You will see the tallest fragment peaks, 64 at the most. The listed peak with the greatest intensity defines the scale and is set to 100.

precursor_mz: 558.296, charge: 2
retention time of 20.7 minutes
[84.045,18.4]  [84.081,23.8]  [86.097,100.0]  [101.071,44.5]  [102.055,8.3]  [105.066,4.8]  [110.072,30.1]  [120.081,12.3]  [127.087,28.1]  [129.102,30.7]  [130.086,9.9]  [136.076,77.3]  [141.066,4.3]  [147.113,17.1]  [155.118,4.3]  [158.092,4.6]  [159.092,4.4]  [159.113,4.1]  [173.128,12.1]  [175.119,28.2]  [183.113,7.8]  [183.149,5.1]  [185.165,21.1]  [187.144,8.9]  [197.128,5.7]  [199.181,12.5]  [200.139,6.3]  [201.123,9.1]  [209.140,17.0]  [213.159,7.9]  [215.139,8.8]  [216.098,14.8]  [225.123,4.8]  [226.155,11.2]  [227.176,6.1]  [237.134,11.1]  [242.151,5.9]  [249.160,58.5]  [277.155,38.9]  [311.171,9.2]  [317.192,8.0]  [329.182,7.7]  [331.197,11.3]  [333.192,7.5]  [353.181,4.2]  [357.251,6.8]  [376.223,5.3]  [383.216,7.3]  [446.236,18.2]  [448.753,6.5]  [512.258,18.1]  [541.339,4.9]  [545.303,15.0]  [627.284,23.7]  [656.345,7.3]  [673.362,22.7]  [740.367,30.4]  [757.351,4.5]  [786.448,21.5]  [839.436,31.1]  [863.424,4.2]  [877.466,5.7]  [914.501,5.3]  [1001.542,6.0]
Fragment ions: y1 at 175.119; y3 at 383.216; y4 at 512.258; y5 at 627.284; y6 at 740.367; y7 at 839.436; b2 at 277.155; b3 at 376.223; y1-NH3 at 158.092; a2 at 249.160; int(LV-CO) at 185.165; int(LV) at 213.159; E-H2O immonium at 84.045; L/I immonium at 86.097; E immonium at 102.055; H immonium at 110.072; Y immonium at 136.076
Rank 1: YLVIDEAHR
Reliability: 99%
Elemental formula: C50H78N14O15 | Calculated mass: 1114.5771 Da | Share of listed intensity explained: 50% | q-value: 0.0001 | Neutral mass: 1114.577 Da | Stretches of unproven order: Y1-L2, A7-H8

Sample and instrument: Origin (species): Homo sapiens. Recorded for this sample: strain: HEK293T; material: cells; treatment: paclitaxel (mitotic arrest); time: mitosis; medium: DMEM with 10% fetal bovine serum; extract: anti-FLAG immunoprecipitation, in-gel digest. Enzymatic digestion was performed using trypsin. The fragmentation method was HCD, and the measurements were made on Q Exactive HF.